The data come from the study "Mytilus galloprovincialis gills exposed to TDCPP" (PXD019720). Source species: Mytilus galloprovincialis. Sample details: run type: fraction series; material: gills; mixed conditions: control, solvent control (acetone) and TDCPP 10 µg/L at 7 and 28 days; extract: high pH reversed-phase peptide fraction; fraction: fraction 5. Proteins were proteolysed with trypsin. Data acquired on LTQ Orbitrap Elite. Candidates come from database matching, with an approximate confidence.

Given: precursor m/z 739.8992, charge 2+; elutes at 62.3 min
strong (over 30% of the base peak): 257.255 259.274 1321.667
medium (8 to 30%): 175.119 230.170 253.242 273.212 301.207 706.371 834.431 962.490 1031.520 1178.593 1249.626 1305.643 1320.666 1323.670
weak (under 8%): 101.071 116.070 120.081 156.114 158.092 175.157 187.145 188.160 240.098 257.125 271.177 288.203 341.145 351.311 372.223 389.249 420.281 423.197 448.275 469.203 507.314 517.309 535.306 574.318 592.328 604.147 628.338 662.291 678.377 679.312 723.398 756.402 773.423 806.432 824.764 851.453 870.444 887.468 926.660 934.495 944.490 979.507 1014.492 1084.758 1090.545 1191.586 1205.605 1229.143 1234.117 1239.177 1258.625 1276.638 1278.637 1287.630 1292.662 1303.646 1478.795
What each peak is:
y1+: 175.119
y2+: 288.203
y3+: 389.249
y4+: 517.309
y6+: 773.423
y7+: 887.468
y8+: 944.490
y9+: 1031.520
y10+: 1178.593
b1+: 301.207
b2+: 448.275
b3+: 535.306
b4+: 592.328
b5+: 706.371
b6+: 834.431
b7+: 962.490
b8+: 1090.545
b9+: 1191.586
y1-NH3+: 158.092
y2-NH3+: 271.177
y3-NH3+: 372.223
y5-NH3+: 628.338
y6-NH3+: 756.402
y7-NH3+: 870.444
y9-NH3+: 1014.492
b4-H2O+: 574.318
a1+: 273.212
a2+: 420.281
a3+: 507.314
a5+: 678.377
a6+: 806.432
a7+: 934.495
prec+: 1478.795
Imm-Q: 101.071
Imm-F: 120.081
cleaved tag: 230.170
Plausible peptides: {"[+229.1629]-AFSGNQQQTIR": "99%"}
Mods: a TMT 6/10/11-plex tag on the N-terminus | Elemental formula: C60[13C]4H104N19[15N]O20 | Monoisotopic mass: 1477.7840 Da | Mass error: -0.1 ppm | Explained intensity: 41% | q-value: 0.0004 | Precursor neutral mass: 1477.784 Da | Stretches of unproven order: none